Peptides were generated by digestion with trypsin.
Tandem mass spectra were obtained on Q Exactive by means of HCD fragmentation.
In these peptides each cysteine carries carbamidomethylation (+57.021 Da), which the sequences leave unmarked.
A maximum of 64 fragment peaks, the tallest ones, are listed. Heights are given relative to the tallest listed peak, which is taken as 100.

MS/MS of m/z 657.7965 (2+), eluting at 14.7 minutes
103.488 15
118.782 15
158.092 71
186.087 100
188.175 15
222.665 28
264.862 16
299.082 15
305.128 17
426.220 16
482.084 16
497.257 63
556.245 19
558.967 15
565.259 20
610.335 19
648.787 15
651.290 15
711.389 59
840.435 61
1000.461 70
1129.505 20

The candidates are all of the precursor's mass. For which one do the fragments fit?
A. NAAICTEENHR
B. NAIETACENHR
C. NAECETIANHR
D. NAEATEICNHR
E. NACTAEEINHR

Choice C (NAECETIANHR).

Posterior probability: 99%
Labelled peaks:
- a2, 158.09
- b2, 186.09
- y3, 426.22
- y4, 497.26
- y9-H2O^2+, 556.25
- y9^2+, 565.26
- y5, 610.34
- p-H2O^2+, 648.79
- y6, 711.39
- y7, 840.44
- y8, 1000.46
- y9, 1129.51